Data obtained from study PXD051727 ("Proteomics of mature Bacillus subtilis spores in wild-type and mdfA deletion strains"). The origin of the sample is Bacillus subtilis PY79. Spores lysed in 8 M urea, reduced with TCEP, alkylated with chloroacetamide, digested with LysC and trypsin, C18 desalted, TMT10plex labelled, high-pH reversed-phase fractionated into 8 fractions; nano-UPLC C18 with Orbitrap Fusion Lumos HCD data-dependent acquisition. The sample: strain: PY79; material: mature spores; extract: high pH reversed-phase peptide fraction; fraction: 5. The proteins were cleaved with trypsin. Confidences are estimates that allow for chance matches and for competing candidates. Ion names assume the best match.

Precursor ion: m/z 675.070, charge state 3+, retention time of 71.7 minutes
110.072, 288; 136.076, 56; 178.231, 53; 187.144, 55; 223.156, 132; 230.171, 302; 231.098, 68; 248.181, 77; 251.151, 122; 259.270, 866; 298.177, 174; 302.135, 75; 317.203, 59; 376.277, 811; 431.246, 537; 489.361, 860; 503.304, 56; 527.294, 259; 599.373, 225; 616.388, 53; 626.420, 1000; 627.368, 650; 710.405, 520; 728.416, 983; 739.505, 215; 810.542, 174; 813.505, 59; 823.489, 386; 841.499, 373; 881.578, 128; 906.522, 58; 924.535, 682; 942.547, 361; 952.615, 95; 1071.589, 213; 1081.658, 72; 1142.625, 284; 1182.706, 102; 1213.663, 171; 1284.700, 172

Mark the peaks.
y1	376.277
y2	489.361
y3	626.420
y4	739.505
y5	810.542
y6	881.578
y7	952.615
y8	1081.658
y9	1182.706
b1	317.203
b2	431.246
b4	627.368
b5	728.416
b6	841.499
b7	942.547
b8	1071.589
b9	1142.625
b10	1213.663
b11	1284.700
b5-H2O	710.405
b6-H2O	823.489
b7-H2O	924.535
a4	599.373
a6	813.505
internal-LH-CO	223.156
internal-TE	231.098
internal-LH	251.151
internal-PVT	298.177
internal-TEA	302.135
imm(H)	110.072
intact tag	230.171

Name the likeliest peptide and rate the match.
(tmt)-SNPVTITEAAALHIK(tmt), near certain, 99%

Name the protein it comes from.
Uncharacterized protein SufA (sufA, O32113), residues 2 to 16.

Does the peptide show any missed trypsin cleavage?
None.

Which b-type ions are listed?
b1, b2, b4, b5, b6, b7, b8, b9, b10 and b11.

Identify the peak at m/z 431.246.
m/z 431.246, ion b2, the first 2 residues (SN), charge 1+.